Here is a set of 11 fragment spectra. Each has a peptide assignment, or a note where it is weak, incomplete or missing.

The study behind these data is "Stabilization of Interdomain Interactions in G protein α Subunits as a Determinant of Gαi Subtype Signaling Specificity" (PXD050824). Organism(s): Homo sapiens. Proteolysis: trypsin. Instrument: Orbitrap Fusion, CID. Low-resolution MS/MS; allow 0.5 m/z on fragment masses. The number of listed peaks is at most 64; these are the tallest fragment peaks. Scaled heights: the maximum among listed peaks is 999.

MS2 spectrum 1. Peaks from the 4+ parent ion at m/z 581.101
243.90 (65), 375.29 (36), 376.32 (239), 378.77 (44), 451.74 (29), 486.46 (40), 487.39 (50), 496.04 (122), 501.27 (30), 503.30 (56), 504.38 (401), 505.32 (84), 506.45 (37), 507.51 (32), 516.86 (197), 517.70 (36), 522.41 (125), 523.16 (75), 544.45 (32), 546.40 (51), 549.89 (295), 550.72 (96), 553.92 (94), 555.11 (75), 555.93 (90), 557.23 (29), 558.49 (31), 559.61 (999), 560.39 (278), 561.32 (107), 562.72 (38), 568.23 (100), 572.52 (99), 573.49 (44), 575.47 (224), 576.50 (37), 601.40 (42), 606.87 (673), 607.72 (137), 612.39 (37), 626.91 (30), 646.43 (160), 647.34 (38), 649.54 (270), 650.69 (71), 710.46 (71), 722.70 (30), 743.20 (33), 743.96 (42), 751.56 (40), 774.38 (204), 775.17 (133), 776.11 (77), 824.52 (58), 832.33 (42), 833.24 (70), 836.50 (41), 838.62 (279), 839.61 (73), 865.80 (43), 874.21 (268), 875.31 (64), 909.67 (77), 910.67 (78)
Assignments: 376.32 is y1; 504.38 is y2; 505.32 is y2 isotope; 516.86 is b11+++; 559.61 is b12+++; 575.47 is y3; 576.50 is y3 isotope; 606.87 is b14+++; 646.43 is y4; 647.34 is y4 isotope; 649.54 is b15+++; 774.38 is y5 or b11++; 838.62 is b12++; 874.21 is b13++; 909.67 is b14++
Matches: {"[+229.1629]-RVIERPPLTQQQAAQK[+229.1629]": 0.90}

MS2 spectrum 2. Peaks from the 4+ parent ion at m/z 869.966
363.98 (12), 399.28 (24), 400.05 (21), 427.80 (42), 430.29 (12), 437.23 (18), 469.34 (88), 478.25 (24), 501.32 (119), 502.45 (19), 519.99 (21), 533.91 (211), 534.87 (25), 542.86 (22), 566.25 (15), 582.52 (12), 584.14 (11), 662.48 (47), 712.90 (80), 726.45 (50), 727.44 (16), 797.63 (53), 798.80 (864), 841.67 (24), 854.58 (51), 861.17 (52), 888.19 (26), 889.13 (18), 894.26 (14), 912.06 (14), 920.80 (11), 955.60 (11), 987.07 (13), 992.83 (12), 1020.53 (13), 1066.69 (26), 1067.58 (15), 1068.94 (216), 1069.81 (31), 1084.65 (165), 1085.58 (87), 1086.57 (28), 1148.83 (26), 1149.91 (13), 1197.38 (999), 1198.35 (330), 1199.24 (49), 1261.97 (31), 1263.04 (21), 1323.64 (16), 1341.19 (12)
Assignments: 399.28 is b6++; 427.80 is b7++; 469.34 is b8-H2O++; 501.32 is b3; 502.45 is b3 isotope; 533.91 is b9-H2O++; 542.86 is b9++; 712.90 is y19+++; 726.45 is b5; 727.44 is b5 isotope; 797.63 is b6; 798.80 is y21+++; 841.67 is y22+++; 854.58 is b7; 955.60 is b8; 1066.69 is b9-H2O; 1067.58 is b9-H2O isotope; 1068.94 is y19++; 1084.65 is b9; 1085.58 is b9 isotope; 1148.83 is y20++; 1197.38 is y21++; 1261.97 is y22++
Matches: {"[+229.1629]-SLAPQAGTEPC[+57.0215]PPEAAAC[+57.0215]LLGGSK[+229.1629]PVNLGR": 0.90}

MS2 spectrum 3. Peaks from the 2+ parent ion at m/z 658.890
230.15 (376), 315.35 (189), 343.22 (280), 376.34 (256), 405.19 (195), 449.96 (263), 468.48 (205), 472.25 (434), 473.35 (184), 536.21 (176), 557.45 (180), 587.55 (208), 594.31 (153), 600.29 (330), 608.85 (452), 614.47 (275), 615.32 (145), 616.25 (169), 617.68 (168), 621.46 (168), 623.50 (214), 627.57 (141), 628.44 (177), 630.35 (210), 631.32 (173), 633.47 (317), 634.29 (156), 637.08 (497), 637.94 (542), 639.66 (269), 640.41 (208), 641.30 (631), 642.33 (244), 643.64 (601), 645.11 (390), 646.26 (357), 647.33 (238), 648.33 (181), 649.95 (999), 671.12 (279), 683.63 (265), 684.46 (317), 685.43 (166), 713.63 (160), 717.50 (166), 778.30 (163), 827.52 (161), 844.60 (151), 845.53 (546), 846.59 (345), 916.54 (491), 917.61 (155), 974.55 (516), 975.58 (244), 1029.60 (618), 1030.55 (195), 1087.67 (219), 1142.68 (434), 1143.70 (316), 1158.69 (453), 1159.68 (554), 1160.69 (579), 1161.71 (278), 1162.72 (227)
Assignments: 315.35 is a1; 343.22 is b1; 472.25 is y4 or b2; 600.29 is b3; 640.41 is b4-NH3; 649.95 is parent-H2O++; 717.50 is y7; 827.52 is b6-H2O or y8-H2O; 845.53 is y8; 846.59 is y8 isotope; 916.54 is b7; 917.61 is b7 isotope; 974.55 is y9; 975.58 is y9 isotope; 1029.60 is b8; 1030.55 is b8 isotope; 1142.68 is b9; 1143.70 is b9 isotope
Matches: {"[+229.1629]-LEQGTSALIR": 0.99}

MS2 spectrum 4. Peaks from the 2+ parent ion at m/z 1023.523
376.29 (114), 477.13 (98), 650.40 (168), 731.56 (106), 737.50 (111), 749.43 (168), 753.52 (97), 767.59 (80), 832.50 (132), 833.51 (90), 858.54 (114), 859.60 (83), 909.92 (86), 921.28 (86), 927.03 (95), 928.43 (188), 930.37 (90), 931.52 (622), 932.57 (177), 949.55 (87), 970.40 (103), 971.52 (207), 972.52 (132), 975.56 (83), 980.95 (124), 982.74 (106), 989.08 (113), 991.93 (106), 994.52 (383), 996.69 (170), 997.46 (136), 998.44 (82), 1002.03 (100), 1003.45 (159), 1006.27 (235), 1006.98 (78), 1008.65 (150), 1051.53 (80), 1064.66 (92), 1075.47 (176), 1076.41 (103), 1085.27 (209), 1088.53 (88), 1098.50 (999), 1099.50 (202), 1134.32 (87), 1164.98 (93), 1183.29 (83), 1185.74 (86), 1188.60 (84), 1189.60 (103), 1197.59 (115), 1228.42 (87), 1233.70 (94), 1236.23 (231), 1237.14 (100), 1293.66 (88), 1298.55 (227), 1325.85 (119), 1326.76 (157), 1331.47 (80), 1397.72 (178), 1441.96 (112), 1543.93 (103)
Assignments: 376.29 is y1; 477.13 is b4; 858.54 is y5; 971.52 is y6; 972.52 is y6 isotope; 1075.47 is b9; 1076.41 is b9 isotope; 1188.60 is b10; 1298.55 is b11-H2O; 1325.85 is y9
Matches: {"[+42.0106]-M[+15.9949]DTAEDPAWLQLLQK[+229.1629]": 0.90}

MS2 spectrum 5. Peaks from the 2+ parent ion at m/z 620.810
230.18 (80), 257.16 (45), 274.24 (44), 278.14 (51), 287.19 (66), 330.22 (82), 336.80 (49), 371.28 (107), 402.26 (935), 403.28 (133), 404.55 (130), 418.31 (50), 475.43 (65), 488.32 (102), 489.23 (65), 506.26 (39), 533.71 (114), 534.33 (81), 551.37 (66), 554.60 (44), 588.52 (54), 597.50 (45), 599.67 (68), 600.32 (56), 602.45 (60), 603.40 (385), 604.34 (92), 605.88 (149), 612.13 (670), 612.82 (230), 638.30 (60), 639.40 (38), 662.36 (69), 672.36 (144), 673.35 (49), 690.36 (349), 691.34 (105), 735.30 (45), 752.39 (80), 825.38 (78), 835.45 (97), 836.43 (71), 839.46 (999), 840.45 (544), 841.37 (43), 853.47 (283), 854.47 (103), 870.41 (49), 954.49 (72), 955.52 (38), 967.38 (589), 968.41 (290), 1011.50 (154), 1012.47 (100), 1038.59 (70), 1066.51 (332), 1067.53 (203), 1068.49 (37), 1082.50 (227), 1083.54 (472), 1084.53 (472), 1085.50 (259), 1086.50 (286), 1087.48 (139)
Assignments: 257.16 is y2-NH3; 274.24 is y2; 287.19 is b1; 371.28 is y3-NH3; 402.26 is b2; 403.28 is b2 isotope; 534.33 is y4-NH3; 551.37 is y4; 603.40 is b4; 604.34 is b4 isotope; 612.13 is parent-H2O++; 638.30 is y5; 662.36 is a5; 672.36 is b5-H2O; 690.36 is b5; 691.34 is b5 isotope; 735.30 is y6-NH3; 752.39 is y6; 835.45 is b6-H2O; 839.46 is y7; 840.45 is y7 isotope; 853.47 is b6; 854.47 is b6 isotope; 954.49 is y8; 955.52 is y8 isotope; 967.38 is b7; 968.41 is b7 isotope; 1038.59 is a8; 1066.51 is b8; 1067.53 is b8 isotope
Matches: {"[+229.1629]-GDSNSYNVR": 0.99}

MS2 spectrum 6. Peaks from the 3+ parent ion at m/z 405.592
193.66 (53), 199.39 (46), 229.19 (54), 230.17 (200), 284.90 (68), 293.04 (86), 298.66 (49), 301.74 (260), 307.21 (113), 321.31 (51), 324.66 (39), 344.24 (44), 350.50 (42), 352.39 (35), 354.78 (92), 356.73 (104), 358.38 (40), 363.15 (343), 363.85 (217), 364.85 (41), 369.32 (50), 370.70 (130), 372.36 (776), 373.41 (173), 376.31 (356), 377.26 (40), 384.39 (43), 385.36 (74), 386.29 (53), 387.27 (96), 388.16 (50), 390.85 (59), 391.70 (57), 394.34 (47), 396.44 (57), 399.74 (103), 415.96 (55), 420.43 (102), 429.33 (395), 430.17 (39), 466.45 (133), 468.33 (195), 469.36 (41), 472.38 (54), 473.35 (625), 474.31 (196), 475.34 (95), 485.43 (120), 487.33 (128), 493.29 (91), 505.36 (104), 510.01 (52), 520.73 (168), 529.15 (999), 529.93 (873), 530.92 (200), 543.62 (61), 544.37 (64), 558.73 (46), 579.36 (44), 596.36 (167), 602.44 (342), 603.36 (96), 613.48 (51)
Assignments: 376.31 is y1; 377.26 is y1 isotope; 399.74 is parent-H2O+++; 420.43 is b6++; 473.35 is y2 or b2; 544.37 is y3
Matches: {"[+229.1629]-RSTPAPK[+229.1629]": 0.80, "[+229.1629]-RVEGPAK[+229.1629]": 0.10}
Different peptides fit this precursor.

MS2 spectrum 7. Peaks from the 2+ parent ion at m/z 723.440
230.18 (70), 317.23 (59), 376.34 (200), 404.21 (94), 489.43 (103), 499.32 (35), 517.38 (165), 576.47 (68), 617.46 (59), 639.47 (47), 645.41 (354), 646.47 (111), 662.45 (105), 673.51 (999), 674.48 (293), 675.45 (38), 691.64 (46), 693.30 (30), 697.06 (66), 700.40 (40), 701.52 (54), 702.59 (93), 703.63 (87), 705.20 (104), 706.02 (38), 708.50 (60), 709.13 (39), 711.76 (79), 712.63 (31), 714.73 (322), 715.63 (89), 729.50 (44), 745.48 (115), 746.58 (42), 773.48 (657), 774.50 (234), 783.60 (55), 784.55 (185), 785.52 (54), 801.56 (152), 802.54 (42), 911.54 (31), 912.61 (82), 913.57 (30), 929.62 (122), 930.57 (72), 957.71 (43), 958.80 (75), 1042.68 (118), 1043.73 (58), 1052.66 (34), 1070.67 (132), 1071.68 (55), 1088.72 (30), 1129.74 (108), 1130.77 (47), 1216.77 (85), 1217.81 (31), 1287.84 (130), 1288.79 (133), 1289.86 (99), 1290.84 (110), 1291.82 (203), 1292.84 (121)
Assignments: 317.23 is b1; 376.34 is y1 or a2; 404.21 is b2; 489.43 is y2; 499.32 is b3-H2O; 517.38 is b3; 576.47 is y3; 617.46 is a4; 645.41 is b4; 646.47 is b4 isotope; 673.51 is y4; 674.48 is y4 isotope; 714.73 is parent-H2O++; 745.48 is a5; 773.48 is b5; 774.50 is b5 isotope; 783.60 is y5-H2O; 784.55 is y5-NH3; 785.52 is y5-NH3 isotope; 801.56 is y5; 802.54 is y5 isotope; 911.54 is y6-H2O; 912.61 is y6-NH3; 913.57 is y6-NH3 isotope; 929.62 is y6; 930.57 is y6 isotope; 957.71 is b7; 1042.68 is y7; 1043.73 is y7 isotope; 1052.66 is b8-H2O; 1070.67 is b8; 1071.68 is b8 isotope; 1129.74 is y8; 1130.77 is y8 isotope
Matches: {"[+229.1629]-SSLQQPSLK[+229.1629]": 0.99}

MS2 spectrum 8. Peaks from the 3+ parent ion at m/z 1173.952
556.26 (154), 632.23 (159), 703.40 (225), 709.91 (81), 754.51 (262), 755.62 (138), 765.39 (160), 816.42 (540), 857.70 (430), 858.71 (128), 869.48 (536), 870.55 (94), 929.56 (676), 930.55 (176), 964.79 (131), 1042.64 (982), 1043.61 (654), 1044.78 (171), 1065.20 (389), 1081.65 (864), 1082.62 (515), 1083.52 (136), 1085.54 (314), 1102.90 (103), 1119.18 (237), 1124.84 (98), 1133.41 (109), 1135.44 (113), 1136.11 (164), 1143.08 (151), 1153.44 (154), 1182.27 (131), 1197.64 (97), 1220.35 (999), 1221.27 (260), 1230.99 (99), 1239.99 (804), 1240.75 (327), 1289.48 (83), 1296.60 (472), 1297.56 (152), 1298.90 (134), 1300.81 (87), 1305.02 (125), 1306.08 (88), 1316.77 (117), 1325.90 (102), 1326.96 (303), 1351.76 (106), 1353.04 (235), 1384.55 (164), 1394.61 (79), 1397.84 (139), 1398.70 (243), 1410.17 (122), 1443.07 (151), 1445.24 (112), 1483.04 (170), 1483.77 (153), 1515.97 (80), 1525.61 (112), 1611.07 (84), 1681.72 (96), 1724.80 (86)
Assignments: 556.26 is y5; 632.23 is b4; 703.40 is b5; 754.51 is y7; 755.62 is y7 isotope; 816.42 is b6; 857.70 is y13++; 869.48 is y8; 870.55 is y8 isotope; 929.56 is b7; 930.55 is b7 isotope; 964.79 is y15++; 1042.64 is b8; 1043.61 is b8 isotope; 1081.65 is y10; 1082.62 is y10 isotope; 1085.54 is y18++; 1182.27 is y20-H2O++; 1220.35 is b19++; 1239.99 is y21++; 1296.60 is y22++; 1351.76 is b11; 1353.04 is y23++; 1445.24 is y25++; 1483.04 is b24++
Matches: {"[+229.1629]-SGEEALIIPPDAVAVDC[+57.0215]K[+229.1629]DPDDVVPVGQR": 0.90}

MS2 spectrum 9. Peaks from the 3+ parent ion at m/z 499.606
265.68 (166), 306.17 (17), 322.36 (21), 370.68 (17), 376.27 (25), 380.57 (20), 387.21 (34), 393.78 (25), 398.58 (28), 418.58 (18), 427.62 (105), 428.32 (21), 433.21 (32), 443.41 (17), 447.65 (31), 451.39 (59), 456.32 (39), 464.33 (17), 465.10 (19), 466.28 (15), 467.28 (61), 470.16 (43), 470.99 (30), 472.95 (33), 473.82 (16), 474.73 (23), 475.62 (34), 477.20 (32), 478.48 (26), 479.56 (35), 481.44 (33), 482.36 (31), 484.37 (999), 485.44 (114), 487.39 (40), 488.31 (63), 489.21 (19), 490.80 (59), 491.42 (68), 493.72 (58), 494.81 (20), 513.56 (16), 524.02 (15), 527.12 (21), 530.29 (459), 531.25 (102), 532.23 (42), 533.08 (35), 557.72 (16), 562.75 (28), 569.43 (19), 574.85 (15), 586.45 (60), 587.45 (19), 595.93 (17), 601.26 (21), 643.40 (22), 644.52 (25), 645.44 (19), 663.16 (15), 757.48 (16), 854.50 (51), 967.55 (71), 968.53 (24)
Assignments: 265.68 is y5++; 322.36 is y6++; 376.27 is y3; 427.62 is b6++; 433.21 is y4; 456.32 is y9++; 484.37 is b7++; 530.29 is y5; 531.25 is y5 isotope; 586.45 is b3; 587.45 is b3 isotope; 643.40 is y6; 854.50 is b6; 967.55 is b7; 968.53 is b7 isotope
Matches: {"[+229.1629]-LDQPGNLPGSNR": 0.99}

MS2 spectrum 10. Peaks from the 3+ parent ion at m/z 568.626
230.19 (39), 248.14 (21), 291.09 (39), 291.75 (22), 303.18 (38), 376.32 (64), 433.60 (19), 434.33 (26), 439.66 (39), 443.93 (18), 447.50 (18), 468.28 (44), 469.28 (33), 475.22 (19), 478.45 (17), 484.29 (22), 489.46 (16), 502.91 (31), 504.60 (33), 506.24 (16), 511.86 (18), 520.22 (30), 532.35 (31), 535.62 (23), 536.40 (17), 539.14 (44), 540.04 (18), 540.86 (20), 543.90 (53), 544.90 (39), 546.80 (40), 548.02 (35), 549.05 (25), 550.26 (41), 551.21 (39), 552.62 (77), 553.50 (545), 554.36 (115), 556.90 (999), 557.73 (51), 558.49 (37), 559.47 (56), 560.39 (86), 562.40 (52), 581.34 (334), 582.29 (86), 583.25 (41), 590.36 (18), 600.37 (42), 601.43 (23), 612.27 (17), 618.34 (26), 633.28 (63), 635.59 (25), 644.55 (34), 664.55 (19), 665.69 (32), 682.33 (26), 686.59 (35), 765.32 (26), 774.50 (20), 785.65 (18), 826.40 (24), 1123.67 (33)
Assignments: 468.28 is b6++; 484.29 is y4; 543.90 is y10++; 553.50 is b8-H2O++; 562.40 is b8++; 581.34 is y5; 582.29 is y5 isotope; 600.37 is b3-H2O; 618.34 is b3; 682.33 is y6; 826.40 is y8; 1123.67 is b8
Matches: {"[+229.1629]-VEC[+57.0215]FIGSTPPPDR": 0.99}

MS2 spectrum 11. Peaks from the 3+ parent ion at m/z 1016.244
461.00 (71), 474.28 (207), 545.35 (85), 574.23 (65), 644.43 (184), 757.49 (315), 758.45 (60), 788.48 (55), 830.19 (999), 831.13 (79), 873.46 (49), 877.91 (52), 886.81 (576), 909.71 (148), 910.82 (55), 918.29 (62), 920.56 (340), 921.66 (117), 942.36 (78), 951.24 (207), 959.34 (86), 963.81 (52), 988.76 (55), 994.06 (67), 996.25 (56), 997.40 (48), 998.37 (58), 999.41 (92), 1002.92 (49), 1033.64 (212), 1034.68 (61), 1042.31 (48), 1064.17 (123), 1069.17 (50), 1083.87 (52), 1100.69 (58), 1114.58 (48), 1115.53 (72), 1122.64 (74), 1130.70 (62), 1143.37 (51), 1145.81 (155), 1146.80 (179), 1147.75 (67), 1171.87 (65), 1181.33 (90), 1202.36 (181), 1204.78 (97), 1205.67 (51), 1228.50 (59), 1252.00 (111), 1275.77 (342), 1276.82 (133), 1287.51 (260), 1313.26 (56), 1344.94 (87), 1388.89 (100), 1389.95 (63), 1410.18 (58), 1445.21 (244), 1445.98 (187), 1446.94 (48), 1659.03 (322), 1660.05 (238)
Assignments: 474.28 is b2; 545.35 is b3; 644.43 is b4; 757.49 is b5; 758.45 is b5 isotope; 788.48 is y7; 830.19 is y13++; 886.81 is y14++; 920.56 is b6; 921.66 is b6 isotope; 951.24 is y15++; 1033.64 is b7; 1034.68 is b7 isotope; 1064.17 is y17++; 1145.81 is y18++; 1146.80 is b8; 1171.87 is b17-H2O++; 1202.36 is y19++; 1204.78 is y11; 1205.67 is y11 isotope; 1252.00 is y20++; 1275.77 is b9; 1276.82 is b9 isotope; 1287.51 is y21++; 1344.94 is y22++; 1388.89 is b10; 1389.95 is b10 isotope; 1659.03 is y13; 1660.05 is y13 isotope
Matches: {"[+229.1629]-EDAVLYLLEIPK[+229.1629]GEMVTILAQSR": 0.99}